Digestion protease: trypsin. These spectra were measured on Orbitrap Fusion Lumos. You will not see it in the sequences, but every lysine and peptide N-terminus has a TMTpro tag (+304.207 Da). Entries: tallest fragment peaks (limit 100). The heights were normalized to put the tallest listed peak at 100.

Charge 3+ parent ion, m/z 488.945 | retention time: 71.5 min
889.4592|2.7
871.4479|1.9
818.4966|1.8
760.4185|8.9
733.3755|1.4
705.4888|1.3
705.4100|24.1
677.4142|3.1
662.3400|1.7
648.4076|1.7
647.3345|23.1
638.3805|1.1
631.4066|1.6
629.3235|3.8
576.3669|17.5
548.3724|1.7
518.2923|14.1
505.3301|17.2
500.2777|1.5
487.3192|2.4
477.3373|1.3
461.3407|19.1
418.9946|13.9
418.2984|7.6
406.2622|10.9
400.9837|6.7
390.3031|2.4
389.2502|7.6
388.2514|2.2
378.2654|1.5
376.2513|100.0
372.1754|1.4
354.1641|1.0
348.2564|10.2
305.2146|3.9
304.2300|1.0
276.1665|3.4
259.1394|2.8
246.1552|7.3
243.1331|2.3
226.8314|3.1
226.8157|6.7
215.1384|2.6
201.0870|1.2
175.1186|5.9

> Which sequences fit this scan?
TVAEIEELTR (confident, 99%)

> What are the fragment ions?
{"y(1)": 175.1186, "int. AE": 201.0870, "int. LT": 215.1384, "int. EI": 243.1331, "y(2)-NH3": 259.1394, "y(2)": 276.1665, "intact tag": 305.2146, "int. EIE-H2O": 354.1641, "int. EIE": 372.1754, "a(1)": 378.2654, "y(3)": 389.2502, "b(1)": 406.2622, "a(2)": 477.3373, "b(2)-H2O": 487.3192, "y(4)-H2O": 500.2777, "b(2)": 505.3301, "y(4)": 518.2923, "a(3)": 548.3724, "b(3)": 576.3669, "y(5)-H2O": 629.3235, "y(5)": 647.3345, "a(4)": 677.4142, "b(4)": 705.4100, "y(6)": 760.4185, "b(5)": 818.4966, "y(7)-H2O": 871.4479, "y(7)": 889.4592}